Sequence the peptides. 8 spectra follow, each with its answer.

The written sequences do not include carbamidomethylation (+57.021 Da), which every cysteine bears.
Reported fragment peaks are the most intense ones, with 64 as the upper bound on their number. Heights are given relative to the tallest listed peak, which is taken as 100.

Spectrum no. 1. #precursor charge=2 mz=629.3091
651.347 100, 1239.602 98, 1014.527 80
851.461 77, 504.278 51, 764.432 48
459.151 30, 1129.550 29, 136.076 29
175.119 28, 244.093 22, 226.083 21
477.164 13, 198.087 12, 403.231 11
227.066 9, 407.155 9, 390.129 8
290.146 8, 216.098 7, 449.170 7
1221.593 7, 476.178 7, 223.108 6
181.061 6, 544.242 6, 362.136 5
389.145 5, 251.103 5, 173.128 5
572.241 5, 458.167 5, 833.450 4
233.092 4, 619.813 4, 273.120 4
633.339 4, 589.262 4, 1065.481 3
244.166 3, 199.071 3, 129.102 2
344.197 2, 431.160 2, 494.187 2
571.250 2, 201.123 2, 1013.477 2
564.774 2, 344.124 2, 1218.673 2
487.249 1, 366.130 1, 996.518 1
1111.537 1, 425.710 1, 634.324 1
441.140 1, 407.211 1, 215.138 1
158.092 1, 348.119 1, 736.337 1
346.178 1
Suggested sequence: QDYSLFTIDR, probability 99%
Protein's organism: Trichoplusia ni
Assignments: 136.076 imm Y | 158.092 y1-NH3 | 173.128 int. SL-CO | 175.119 y1 | 201.123 int. SL | 215.138 int. TI | 216.098 a2 | 223.108 int. YS-CO | 226.083 b2-H2O | 227.066 b2-NH3 | 233.092 int. YS-H2O | 244.093 b2 | 251.103 int. YS | 273.120 y2-NH3 | 290.146 y2 | 348.119 int. DYS-H2O | 366.130 int. DYS | 389.145 b3-H2O | 390.129 b3-NH3 | 403.231 y3 | 407.155 b3 | 476.178 b4-H2O | 477.164 b4-NH3 | 487.249 y4-NH3 | 494.187 b4 | 504.278 y4 | 589.262 b5-H2O | 633.339 y5-H2O | 634.324 y5-NH3 | 651.347 y5 | 736.337 b6-H2O | 764.432 y6 | 833.450 y7-H2O | 851.461 y7 | 996.518 y8-H2O | 1014.527 y8 | 1065.481 b9-H2O | 1111.537 y9-H2O | 1129.550 y9

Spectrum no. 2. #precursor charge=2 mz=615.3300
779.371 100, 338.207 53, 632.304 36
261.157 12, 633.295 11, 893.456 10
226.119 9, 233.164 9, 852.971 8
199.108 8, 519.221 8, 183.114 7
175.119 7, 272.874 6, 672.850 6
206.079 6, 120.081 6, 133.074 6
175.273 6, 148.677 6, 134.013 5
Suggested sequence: [Gln->pyro-Glu]-QLLLFADNANK, probability 90%
Assignments: 120.081 imm F | 261.157 y2 | 338.207 b3 | 632.304 y6 | 779.371 y7

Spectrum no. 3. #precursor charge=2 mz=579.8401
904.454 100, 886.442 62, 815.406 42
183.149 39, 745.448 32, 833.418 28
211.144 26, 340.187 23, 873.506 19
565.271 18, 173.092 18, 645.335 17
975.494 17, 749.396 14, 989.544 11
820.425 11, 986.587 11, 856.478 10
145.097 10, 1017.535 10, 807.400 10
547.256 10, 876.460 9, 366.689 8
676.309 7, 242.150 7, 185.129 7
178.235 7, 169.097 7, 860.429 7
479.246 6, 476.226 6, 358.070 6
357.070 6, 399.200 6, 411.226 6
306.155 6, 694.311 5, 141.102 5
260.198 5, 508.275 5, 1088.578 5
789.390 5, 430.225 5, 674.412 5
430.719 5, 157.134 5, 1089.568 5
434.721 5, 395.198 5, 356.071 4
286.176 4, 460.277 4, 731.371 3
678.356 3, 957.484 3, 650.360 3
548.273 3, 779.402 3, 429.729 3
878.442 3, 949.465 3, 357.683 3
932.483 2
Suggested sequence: TALQATIAELK, probability 99%
Protein's organism: Trichoplusia ni
Assignments: 145.097 a2 | 173.092 b2 | 260.198 y2 | 286.176 b3 | 460.277 y4 | 674.412 y6 | 745.448 y7 | 856.478 y8-NH3 | 873.506 y8 | 986.587 y9

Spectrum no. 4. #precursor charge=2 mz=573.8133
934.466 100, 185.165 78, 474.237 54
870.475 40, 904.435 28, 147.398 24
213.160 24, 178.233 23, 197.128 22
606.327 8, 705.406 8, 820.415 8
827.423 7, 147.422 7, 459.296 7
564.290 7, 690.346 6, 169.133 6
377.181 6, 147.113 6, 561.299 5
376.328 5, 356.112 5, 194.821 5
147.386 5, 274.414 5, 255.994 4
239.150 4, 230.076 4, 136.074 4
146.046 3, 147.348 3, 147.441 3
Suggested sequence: LVNDVM[Oxidation]AQIK, probability 99%
Assignments: 147.113 y1 | 185.165 a2 | 213.160 b2 | 230.076 int. ND | 459.296 y4 | 606.327 y5 | 705.406 y6 | 820.415 y7 | 870.475 y8-CH4SO | 934.466 y8

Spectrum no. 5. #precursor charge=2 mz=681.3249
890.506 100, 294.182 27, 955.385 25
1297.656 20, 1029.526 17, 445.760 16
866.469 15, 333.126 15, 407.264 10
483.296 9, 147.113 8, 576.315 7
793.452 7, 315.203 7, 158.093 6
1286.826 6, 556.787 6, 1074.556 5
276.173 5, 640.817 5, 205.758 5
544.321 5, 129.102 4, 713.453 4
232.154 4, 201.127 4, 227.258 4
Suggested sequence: NAM[Oxidation]YHNAHLFK, probability 99%
Protein's organism: Trichoplusia ni
Assignments: 129.102 y1-H2O | 147.113 y1 | 158.093 a2 | 276.173 y2-H2O | 294.182 y2 | 333.126 b3 | 407.264 y3 | 544.321 y4 | 866.469 y7 | 955.385 b8 | 1029.526 y8

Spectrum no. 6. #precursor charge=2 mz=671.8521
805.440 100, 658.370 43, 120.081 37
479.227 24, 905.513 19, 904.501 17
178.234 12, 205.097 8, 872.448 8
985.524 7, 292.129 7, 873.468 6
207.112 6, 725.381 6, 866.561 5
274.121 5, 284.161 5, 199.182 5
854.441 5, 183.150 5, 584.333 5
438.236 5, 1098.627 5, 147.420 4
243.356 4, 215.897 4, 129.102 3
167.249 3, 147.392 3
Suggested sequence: FGSFVFGPVVMR, probability 90%
Protein's organism: Trichoplusia ni
Assignments: 120.081 imm F | 205.097 b2 | 274.121 b3-H2O | 292.129 b3 | 658.370 y6 | 805.440 y7 | 904.501 y8

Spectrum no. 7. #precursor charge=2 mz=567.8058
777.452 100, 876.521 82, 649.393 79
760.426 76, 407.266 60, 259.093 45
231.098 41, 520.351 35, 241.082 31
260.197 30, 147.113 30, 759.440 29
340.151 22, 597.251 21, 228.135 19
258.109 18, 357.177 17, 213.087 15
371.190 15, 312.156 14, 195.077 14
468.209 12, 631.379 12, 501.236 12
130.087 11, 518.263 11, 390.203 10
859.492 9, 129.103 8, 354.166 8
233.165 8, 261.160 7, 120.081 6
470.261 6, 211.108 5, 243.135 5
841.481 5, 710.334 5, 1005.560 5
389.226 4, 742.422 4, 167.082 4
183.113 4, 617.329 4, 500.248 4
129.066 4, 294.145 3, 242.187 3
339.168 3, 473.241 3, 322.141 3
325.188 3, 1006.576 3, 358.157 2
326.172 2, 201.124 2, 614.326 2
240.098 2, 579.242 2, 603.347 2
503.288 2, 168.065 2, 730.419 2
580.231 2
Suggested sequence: EEVQEIFLK, probability 99%
Assignments: 120.081 imm F | 129.103 y1-H2O | 130.087 y1-NH3 | 147.113 y1 | 228.135 int. VQ | 231.098 a2 | 233.165 int. IF-CO | 240.098 int. QE-H2O | 241.082 b2-H2O | 242.187 y2-H2O | 243.135 int. EI | 258.109 int. QE | 259.093 b2 | 260.197 y2 | 261.160 int. IF | 339.168 int. EVQ-H2O | 340.151 b3-H2O | 357.177 int. EVQ | 371.190 int. QEI | 389.226 y6^2 | 390.203 int. EIF | 407.266 y3 | 468.209 b4-H2O | 470.261 int. VQEI | 503.288 y8^2 | 518.263 int. QEIF | 520.351 y4 | 597.251 b5-H2O | 631.379 y5-H2O | 649.393 y5 | 710.334 b6-H2O | 759.440 y6-H2O | 760.426 y6-NH3 | 777.452 y6 | 859.492 y7-NH3 | 876.521 y7 | 1005.560 y8

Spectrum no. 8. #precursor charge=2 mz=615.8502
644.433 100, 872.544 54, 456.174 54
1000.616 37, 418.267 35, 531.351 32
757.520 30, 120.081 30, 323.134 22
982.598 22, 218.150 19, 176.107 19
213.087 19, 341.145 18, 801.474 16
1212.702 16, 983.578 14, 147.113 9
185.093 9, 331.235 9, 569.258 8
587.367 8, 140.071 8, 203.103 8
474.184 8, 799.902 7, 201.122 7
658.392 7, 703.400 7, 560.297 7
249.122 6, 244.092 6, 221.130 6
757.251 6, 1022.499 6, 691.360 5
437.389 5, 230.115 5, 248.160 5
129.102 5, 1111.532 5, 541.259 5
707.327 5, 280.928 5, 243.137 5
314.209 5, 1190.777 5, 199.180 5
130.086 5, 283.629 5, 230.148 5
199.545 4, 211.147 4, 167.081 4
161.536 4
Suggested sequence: ETQDILLSLAK, probability 99%
Assignments: 129.102 y1-H2O | 130.086 y1-NH3 | 147.113 y1 | 201.122 y2-NH3 | 203.103 a2 | 213.087 b2-H2O | 218.150 y2 | 230.115 int. TQ | 244.092 int. QD | 314.209 y3-NH3 | 331.235 y3 | 341.145 b3-H2O | 418.267 y4 | 456.174 b4-H2O | 474.184 b4 | 531.351 y5 | 569.258 b5-H2O | 644.433 y6 | 757.520 y7 | 872.544 y8 | 982.598 y9-H2O | 983.578 y9-NH3

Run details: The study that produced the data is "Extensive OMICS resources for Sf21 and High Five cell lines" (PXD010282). The study covers Spodoptera frugiperda and Trichoplusia ni. Digestion enzyme: trypsin. These are deconvoluted peaks, so an ion of higher charge, the precursor included, can appear at its 1+ m/z.